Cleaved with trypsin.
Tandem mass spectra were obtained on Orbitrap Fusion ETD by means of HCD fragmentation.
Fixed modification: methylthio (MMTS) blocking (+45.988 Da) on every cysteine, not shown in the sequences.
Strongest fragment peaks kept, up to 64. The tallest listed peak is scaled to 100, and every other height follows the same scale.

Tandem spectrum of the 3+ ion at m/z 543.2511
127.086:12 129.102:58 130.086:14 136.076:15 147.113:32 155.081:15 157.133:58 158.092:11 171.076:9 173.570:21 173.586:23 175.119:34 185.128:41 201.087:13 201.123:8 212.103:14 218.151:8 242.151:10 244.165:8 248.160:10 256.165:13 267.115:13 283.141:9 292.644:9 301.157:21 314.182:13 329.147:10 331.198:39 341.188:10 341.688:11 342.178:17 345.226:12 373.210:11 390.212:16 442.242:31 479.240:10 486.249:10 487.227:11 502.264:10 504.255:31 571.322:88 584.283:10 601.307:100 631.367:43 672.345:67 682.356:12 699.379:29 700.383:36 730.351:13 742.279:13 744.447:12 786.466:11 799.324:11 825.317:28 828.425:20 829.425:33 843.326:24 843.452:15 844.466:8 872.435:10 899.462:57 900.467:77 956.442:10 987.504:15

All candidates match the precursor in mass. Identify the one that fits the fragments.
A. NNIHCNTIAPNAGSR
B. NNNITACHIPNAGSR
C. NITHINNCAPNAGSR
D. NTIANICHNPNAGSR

Option A: NNIHCNTIAPNAGSR. b and y ions that find a matching peak: 10 for A, 5 for B, 6 for C and 5 for D.

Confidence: 99%
Marked peaks: y1 175.119, y4 390.212, y5 504.255, y6 601.307, y6^2+ 301.157, y7 672.345, b3 342.178, b4 479.240, b6 742.279, b7 843.326, y1-17 158.092, y5-17 487.227, y6-17 584.283, y6-17^2+ 292.644, b7-18 825.317, a3 314.182, internal APN 283.141
Probably mixed in: ALAEQPEGLR, 2+, precursor 542.29. Ions: b2 185.128, b3 256.165, y3 345.226, y5 571.322, y6 699.379, y7 828.425, y8 899.462